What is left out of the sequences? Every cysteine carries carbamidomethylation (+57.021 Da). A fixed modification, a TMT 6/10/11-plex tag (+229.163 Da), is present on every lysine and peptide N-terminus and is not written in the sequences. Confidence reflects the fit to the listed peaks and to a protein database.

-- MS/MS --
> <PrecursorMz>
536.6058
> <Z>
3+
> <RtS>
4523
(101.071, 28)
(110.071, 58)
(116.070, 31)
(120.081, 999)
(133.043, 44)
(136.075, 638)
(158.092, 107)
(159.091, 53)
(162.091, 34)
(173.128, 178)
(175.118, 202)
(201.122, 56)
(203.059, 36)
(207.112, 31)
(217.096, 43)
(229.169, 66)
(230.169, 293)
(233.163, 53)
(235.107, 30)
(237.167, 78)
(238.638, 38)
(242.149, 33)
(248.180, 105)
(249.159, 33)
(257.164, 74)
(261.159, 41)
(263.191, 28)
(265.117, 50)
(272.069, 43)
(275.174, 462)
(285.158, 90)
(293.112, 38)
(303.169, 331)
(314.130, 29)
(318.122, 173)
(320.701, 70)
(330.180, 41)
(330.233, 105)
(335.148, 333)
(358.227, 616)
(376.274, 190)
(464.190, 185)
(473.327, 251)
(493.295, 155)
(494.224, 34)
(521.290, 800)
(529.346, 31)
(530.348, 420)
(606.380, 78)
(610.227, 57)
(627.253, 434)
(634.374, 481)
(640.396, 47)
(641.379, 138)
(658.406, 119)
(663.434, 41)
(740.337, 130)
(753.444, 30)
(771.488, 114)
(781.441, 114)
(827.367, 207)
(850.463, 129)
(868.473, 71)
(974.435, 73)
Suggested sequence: QYLFSLYECR (very high, 99%)
PTMs: only the fixed ones; Molecular formula: C71[13C]4H111N16[15N]O20S; Explained intensity: 69%; Bonds covered: 9 of 9; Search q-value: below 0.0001; Organism: Mus musculus; Neutral mass: 1606.796 Da
Fragment annotation: 101.071 is Q immonium; 120.081 is F immonium; 133.043 is C(cam) immonium; 136.075 is Y immonium; 158.092 is y1-NH3; 173.128 is int(SL-CO); 175.118 is y1; 201.122 is int(SL); 207.112 is int(FS-CO); 217.096 is int(FS-H2O); 230.169 is tag ion; 233.163 is int(LF-CO); 235.107 is int(FS); 261.159 is int(LF); 265.117 is int(YE-CO); 293.112 is int(YE); 314.130 is y4 2+; 318.122 is y2-NH3; 330.233 is a1; 335.148 is y2; 358.227 is b1; 464.190 is y3; 493.295 is a2; 521.290 is b2; 606.380 is a3; 610.227 is y4-NH3; 627.253 is y4; 634.374 is b3; 740.337 is y5; 753.444 is a4; 781.441 is b4; 827.367 is y6; 850.463 is b5-H2O; 868.473 is b5; 974.435 is y7

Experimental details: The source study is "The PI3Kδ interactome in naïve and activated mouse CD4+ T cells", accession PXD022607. Source species: Mus musculus. The digesting enzyme was trypsin. Fragment spectra were generated by HCD and measured on Q Exactive Plus.